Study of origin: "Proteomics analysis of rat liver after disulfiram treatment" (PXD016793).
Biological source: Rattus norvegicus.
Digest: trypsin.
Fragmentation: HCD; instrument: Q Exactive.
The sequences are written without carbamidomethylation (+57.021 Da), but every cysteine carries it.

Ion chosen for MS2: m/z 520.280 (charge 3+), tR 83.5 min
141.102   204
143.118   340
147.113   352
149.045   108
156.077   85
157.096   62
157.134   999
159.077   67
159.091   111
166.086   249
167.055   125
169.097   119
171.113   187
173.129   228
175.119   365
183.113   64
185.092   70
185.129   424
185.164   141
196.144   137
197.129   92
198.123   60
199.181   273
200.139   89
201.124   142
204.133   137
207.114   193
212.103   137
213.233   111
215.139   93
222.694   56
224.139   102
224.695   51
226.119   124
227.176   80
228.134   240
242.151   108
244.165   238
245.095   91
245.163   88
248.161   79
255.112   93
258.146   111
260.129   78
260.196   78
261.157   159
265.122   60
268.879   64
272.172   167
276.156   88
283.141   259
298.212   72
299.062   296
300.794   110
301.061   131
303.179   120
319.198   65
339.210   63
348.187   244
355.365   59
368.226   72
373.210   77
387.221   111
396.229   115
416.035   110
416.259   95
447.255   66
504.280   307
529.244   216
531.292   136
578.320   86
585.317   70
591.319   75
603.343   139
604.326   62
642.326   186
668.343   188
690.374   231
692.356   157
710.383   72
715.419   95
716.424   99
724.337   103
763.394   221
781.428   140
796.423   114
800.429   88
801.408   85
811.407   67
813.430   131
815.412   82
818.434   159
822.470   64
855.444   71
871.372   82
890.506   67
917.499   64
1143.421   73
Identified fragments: y1 +K (147.113), y2 +G (204.133), y3 +G (261.157), y4 +S (348.187), y5 +V (447.255), y6 +G (504.280), y7 +V (603.343), y8 +S (690.374), y9 +Q (818.434), y10 +V (917.499), b5 (529.244), b6 +I (642.326), y4-NH3²⁺ (166.086), y9-H2O (800.429), y9-NH3 (801.408), b2-CH4SO (183.113)
Rank 1: VM[Oxidation]PNAIVQSVGVSGGK [near certain, 99%]
PTMs: oxidation on M2; Explained intensity: 20%; Protein: Apoptosis-inducing factor 1, mitochondrial (Aifm1, Q9JM53); Residues: 362-377; Measured neutral mass: 1557.818 Da